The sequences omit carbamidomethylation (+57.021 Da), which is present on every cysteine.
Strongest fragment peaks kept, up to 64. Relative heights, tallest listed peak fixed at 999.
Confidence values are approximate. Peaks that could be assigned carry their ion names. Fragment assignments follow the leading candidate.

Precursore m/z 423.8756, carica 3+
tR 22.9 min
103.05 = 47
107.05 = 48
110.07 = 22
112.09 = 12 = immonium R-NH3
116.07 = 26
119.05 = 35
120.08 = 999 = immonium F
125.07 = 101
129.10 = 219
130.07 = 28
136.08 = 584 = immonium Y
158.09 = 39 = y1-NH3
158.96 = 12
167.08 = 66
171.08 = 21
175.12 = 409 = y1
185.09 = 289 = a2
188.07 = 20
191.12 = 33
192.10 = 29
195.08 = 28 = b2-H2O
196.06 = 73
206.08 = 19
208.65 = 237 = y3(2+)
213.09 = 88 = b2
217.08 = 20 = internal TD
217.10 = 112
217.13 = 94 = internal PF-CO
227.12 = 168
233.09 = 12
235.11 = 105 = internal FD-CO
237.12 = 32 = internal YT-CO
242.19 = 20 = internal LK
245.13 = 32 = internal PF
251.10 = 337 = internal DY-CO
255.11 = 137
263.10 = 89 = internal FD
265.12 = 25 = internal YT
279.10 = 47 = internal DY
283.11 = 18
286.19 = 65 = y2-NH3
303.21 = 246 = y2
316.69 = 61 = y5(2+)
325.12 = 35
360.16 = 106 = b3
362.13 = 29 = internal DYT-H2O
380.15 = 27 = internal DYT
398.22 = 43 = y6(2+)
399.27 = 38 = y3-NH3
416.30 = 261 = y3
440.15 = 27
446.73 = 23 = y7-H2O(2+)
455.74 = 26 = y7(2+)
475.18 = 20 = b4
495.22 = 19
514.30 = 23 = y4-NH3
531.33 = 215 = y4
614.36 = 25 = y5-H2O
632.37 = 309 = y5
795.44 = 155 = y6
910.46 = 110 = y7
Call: DPFDYTDLKR (prob. 0.99)
Mods: none
Monoisotopic mass: 1268.6037 Da
Share of listed intensity explained: 80%
Bonds covered: 8 of 9
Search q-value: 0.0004
Observed mass: 1268.605 Da

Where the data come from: Proteins were proteolysed with trypsin. Acquisition was done on Q Exactive.